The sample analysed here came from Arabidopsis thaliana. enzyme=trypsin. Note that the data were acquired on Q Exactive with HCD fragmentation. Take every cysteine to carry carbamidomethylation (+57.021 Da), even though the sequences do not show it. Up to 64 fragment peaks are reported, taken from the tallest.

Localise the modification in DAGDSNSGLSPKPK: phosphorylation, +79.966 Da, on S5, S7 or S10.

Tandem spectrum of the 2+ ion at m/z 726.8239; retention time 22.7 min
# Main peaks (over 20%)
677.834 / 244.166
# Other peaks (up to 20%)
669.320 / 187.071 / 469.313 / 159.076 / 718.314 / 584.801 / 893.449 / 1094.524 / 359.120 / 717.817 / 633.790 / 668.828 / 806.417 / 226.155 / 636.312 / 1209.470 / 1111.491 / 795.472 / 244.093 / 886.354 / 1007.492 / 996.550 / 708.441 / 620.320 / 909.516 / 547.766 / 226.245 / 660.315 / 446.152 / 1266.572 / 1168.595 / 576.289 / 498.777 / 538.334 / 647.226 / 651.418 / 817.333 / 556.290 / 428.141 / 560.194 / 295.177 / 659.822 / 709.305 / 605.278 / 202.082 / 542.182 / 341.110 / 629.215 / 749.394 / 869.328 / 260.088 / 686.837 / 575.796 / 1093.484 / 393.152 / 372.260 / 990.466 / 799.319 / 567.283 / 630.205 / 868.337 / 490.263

Compatible with y5 at 636.312, b7 at 647.226 and y7 at 806.417: S10. Not compatible: S7. Evidence: y5 at 636.312, y7 at 806.417 and y8 at 893.449. Fits S10. Does not fit S5. S10 bears the modification, and the peptide is DAGDSNSGLS[Phospho]PKPK.

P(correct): 99%
Assigned peaks:
prec-H3PO4^2: 677.834
y2: 244.166
b2: 187.071
y4: 469.313
a2: 159.076
prec-NH3^2: 718.314
y12-H3PO4^2: 584.801
y8: 893.449
y10: 1094.524
b4: 359.120
prec-H2O^2: 717.817
y12^2: 633.790
y7: 806.417
y2-H2O: 226.155
y5: 636.312
b12: 1209.470
y8-H3PO4: 795.472
b3: 244.093
b10-H3PO4: 886.354
y9: 1007.492
y10-H3PO4: 996.550
y7-H3PO4: 708.441
y13-H3PO4^2: 620.320
y9-H3PO4: 909.516
y10^2: 547.766
b5: 446.152
y12: 1266.572
y12-H3PO4: 1168.595
y10-H3PO4^2: 498.777
y5-H3PO4: 538.334
b7: 647.226
y6-H3PO4: 651.418
b9: 817.333
y11-H3PO4^2: 556.290
b5-H2O: 428.141
b6: 560.194
y11^2: 605.278
int SN: 202.082
b6-H2O: 542.182
b4-H2O: 341.110
b7-H2O: 629.215
y6: 749.394
int GDS: 260.088
int S[Phospho]PK: 393.152
y3: 372.260
y9-NH3: 990.466
b9-H2O: 799.319
b7-NH3: 630.205